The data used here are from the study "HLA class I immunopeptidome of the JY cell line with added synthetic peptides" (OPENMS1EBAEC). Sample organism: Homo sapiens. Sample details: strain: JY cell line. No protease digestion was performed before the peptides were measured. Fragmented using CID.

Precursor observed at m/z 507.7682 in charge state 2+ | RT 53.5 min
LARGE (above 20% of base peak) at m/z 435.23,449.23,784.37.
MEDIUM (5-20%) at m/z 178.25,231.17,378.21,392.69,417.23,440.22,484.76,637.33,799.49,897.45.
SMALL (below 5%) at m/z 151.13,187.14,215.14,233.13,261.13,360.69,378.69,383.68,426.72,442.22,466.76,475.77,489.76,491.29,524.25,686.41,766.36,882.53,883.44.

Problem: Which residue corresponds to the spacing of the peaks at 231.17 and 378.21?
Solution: A difference of 147.04 is observed; it matches methionine (M) with oxidation, residue mass 147.04.

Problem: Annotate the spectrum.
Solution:
mz,ion
231.17,y2 +IV
378.21,y3 +M(ox)
491.29,y4 +I
524.25,b5
637.33,b6 +I
784.37,b7 +M(ox)
392.69,b7++
897.45,b8 +I
449.23,b8++
766.36,b7-H2O
383.68,b7-H2O++
440.22,b8-H2O++
475.77,p-CH4SO++
233.13,int(IM(ox)-CO)
261.13,int(IM(ox))

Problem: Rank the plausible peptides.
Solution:
1. SLHDAIM(ox)IV	confident, 99%

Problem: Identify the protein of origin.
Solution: T-complex protein 1 subunit eta (CCT7, Q99832), residues 388 to 396.

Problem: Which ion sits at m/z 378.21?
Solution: The signal at m/z 378.21 corresponds to y3, namely the last 3 residues (MIV), charge 1+.